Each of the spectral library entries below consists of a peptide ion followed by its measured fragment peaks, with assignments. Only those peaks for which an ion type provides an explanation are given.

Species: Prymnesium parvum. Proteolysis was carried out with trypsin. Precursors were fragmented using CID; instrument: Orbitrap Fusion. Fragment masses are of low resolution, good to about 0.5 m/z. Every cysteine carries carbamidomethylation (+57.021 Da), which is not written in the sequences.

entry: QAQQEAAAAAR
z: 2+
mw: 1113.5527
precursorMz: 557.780
|m/z|norm. int.|assignment|
|:---|:---|:---|
|175.2|128|y1|
|200.1|37|b2|
|246.2|163|y2|
|311.3|101|b3-NH3|
|317.2|227|y3|
|328.1|52|b3|
|388.2|178|y4|
|439.2|72|b4-NH3|
|456.2|105|b4|
|459.3|208|y5|
|460.2|47|y5 13C|
|530.3|316|y6|
|531.5|30|y6 13C|
|548.8|999|precursor-H2O^2+|
|639.3|99|b6-NH3|
|656.4|26|b6|
|659.4|94|y7|
|660.3|51|y7 13C|
|710.4|96|b7-NH3|
|727.3|27|b7|
|781.4|149|b8-NH3|
|787.4|92|y8|
|788.2|26|y8 13C|
|798.3|23|b8|
|852.5|60|b9-NH3|
|853.4|23|b9-NH3 13C|
|915.5|78|y9|
$$$$
How sure: 0.99

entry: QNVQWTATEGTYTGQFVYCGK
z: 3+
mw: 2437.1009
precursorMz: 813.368
|m/z|norm. int.|assignment|
|:---|:---|:---|
|364.2|342|y3|
|527.3|999|y4|
|626.4|212|y5|
|627.3|65|y5 13C|
|656.4|89|b5|
|681.4|630|b12-H2O^2+|
|740.3|67|b6-NH3|
|740.9|118|b13^2+|
|757.4|134|b6|
|773.4|274|y6|
|774.5|74|y6 13C|
|828.5|155|b7|
|901.3|122|y7|
|906.9|217|b16^2+|
|929.4|135|b8|
|956.5|405|b17^2+|
|958.5|496|y8|
|975.9|114|y17-H2O^2+|
|984.8|122|y17^2+|
|1038.0|86|b18^2+|
|1058.5|140|b9|
|1059.5|398|y9|
|1060.6|63|y9 13C|
|1115.5|58|b10|
|1118.0|58|b19^2+|
|1198.6|128|b11-H2O|
|1216.6|87|b11|
|1222.6|95|y10|
|1380.7|65|y12|
$$$$
How sure: 0.99

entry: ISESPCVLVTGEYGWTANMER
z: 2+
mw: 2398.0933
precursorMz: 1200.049
|m/z|norm. int.|assignment|
|:---|:---|:---|
|620.3|154|y5|
|657.5|289|y11^2+|
|721.4|268|y6|
|868.5|311|b8-H2O|
|886.6|210|b8|
|964.5|999|y8|
|965.6|338|y8 13C|
|967.5|276|b9-H2O|
|968.5|212|b9-H2O 13C|
|985.4|251|b9|
|986.6|196|b9 13C|
|1127.5|565|y9|
|1143.7|254|b11 or y20^2+|
|1254.7|134|b12-H2O|
|1256.6|165|y10|
|1313.5|412|y11|
|1414.5|407|y12|
|1415.4|161|y12 13C|
|1435.7|162|b13|
|1492.6|244|b14|
|1513.7|133|y13|
$$$$
How sure: 0.99